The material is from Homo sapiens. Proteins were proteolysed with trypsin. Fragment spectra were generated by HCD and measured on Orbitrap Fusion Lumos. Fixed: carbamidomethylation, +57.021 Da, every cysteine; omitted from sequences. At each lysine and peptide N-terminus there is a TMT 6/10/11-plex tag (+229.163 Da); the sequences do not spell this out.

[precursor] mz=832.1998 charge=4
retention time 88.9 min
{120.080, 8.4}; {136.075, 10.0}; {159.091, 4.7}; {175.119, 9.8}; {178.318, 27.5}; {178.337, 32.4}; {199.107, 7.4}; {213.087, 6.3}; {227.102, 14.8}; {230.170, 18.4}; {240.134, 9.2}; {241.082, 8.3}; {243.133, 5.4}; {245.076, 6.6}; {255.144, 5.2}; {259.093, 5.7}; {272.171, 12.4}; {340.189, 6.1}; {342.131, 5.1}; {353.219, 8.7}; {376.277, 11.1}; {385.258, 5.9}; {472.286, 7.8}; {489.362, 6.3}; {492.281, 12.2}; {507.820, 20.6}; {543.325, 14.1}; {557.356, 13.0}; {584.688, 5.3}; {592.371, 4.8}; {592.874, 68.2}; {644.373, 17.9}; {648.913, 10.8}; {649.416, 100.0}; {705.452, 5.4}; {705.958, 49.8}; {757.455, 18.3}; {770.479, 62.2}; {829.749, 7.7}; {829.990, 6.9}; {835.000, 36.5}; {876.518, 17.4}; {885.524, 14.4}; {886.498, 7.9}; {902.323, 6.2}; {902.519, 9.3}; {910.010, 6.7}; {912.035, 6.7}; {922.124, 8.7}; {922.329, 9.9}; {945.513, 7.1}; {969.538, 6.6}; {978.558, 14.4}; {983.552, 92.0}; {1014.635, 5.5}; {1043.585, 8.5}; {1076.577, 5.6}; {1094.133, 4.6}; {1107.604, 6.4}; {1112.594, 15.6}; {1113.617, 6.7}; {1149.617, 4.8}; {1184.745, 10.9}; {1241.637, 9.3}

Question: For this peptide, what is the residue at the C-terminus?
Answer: Arginine, i.e. R.

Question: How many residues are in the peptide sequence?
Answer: Number of residues: 26.

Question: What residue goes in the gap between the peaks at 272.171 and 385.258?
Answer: Subtraction gives 113.087, which matches the residue mass of leucine or isoleucine (L/I) (113.084).

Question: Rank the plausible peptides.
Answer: IKQADVALLEETADEEEPELTASLPR
Est. probability: 99%

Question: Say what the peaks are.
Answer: y1 at 175.119, internal EP-CO at 199.107, internal EP at 227.102, cleaved tag at 230.170, internal EE-H2O at 241.082, internal LE at 243.133, internal DE at 245.076, y2-NH3 at 255.144, internal EE at 259.093, y2 at 272.171, internal PEL at 340.189, y3 at 385.258, y4 at 472.286, y9++ at 492.281, b5++ at 507.820, y5 at 543.325, b6++ at 557.356, b7++ at 592.874, y6 at 644.373, b8++ at 649.416, b9++ at 705.958, y7 at 757.455, b10++ at 770.479, b11++ at 835.000, b12-H2O++ at 876.518, b12++ at 885.524, y8 at 886.498, b13-H2O++ at 912.035, b14++ at 978.558, y9 at 983.552, b5 at 1014.635, b16++ at 1107.604, y10 at 1112.594, b7 at 1184.745, y11 at 1241.637